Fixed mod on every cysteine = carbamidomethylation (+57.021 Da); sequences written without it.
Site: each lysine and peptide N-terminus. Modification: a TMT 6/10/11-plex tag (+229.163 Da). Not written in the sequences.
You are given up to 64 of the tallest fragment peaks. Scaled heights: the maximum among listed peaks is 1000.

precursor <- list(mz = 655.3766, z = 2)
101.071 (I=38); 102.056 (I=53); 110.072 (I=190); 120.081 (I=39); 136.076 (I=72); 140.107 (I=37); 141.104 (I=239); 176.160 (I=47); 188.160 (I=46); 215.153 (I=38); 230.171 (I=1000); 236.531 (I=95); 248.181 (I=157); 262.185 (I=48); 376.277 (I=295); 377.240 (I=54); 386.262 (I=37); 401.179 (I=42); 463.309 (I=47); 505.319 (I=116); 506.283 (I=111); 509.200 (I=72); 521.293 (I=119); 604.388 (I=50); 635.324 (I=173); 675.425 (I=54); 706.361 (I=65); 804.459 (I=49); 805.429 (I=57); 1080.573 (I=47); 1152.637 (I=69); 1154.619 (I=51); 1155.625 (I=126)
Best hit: FEEAVEK - 99%
Chemical formula: C54[13C]8H98N10[15N]2O18
Calculated monoisotopic mass: 1308.7331 Da
Cleavages seen: 6 of 6
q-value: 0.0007
Protein's organism: Mus musculus
Order taken from the database: none
Annotation: 102.056 immonium E, 120.081 immonium F, 230.171 intact tag, 376.277 y1, 377.240 b1, 505.319 y2, 506.283 b2, 604.388 y3, 635.324 b3, 675.425 y4, 706.361 b4, 805.429 b5

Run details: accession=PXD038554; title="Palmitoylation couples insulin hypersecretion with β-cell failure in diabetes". The sample was taken from Mus musculus. Recorded for this sample: material: pancreatic islets; extract: acyl-RAC palmitoylated protein enrichment. Protein digestion was performed with trypsin. The experiment used Q Exactive HF as its mass spectrometer.